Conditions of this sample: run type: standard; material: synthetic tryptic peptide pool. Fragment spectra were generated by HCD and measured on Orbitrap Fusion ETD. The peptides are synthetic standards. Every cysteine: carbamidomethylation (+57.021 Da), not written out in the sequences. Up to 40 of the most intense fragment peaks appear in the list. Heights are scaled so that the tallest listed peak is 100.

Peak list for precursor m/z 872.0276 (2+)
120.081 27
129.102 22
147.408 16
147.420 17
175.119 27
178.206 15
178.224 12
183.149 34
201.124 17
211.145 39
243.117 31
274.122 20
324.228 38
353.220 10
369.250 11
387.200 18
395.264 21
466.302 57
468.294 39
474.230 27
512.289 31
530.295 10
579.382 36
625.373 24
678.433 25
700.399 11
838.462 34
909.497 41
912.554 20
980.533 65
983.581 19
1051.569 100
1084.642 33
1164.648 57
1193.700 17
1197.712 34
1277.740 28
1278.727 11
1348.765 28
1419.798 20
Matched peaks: 175.119 (y1+), 183.149 (a2+), 211.145 (b2+), 324.228 (b3+), 369.250 (internal LLAA), 395.264 (b4+), 466.302 (b5+), 468.294 (y4+), 579.382 (b6+), 678.433 (y6+), 838.462 (y7+), 909.497 (y8+), 980.533 (y9+), 1051.569 (y10+), 1164.648 (y11+), 1277.740 (y12+), 1278.727 (y12+ M+1), 1348.765 (y13+), 1419.798 (y14+)
Assignment: PLLAALLAAACPLPPVR
Match confidence: probable, 90%
Other contenders: none
PTMs: only the fixed ones | Calculated monoisotopic mass: 1742.0277 Da | Precursor mass error: +7.4 ppm | Share of listed intensity explained: 62% | Cleavages seen: 12 of 16 | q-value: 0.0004 | Peptide ends: one end was not made by the enzyme | Residues whose order the peaks leave open: P1-L2, P12-L13, P14-V16